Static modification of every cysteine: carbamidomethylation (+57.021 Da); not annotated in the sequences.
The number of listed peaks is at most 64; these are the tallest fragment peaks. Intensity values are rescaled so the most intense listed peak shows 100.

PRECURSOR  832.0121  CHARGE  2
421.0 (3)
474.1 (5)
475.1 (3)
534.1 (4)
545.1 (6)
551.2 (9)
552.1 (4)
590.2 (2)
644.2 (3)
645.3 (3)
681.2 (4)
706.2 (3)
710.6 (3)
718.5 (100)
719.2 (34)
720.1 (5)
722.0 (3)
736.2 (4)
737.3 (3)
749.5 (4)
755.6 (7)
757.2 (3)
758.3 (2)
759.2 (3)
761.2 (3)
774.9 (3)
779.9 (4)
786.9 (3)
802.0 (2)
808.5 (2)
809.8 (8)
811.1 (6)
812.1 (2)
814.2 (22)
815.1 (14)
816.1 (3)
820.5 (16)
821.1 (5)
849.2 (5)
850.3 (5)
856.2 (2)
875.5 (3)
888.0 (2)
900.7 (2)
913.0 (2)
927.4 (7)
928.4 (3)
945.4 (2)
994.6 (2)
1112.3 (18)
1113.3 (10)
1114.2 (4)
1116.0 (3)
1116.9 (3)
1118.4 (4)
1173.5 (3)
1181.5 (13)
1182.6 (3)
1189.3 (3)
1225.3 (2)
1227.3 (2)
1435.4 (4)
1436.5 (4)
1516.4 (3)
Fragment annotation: 474.1 y4, 545.1 y5, 644.2 y6, 757.2 y7, 814.2 y8, 927.4 y9, 1112.3 y11, 718.5 y14 2+, 551.2 b5, 736.2 b7, 849.2 b8, 1118.4 b11, 421.0 b4-NH3, 534.1 b5-NH3, 590.2 b6-H2O, 719.2 b7-NH3, 552.1 b5 M+1, 720.1 b7-NH3 M+1, 815.1 y8 M+1, 928.4 y9 M+1, 1113.3 y11 M+1
ID: NLPLLGQIGLVADLVK [0.99]
PTMs: none; Monoisotopic mass: 1662.0080 Da; Matched intensity: 62%; Bond coverage: 8 of 15; Precursor neutral mass: 1662.010 Da; Order not fixed by the main ion series: N1-L2, P3-L5, G6-Q7, D13-K16

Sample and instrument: The proteins underwent trypsin digestion. Ions fragmented via CID. Expect fragment mass errors of up to 0.5 m/z.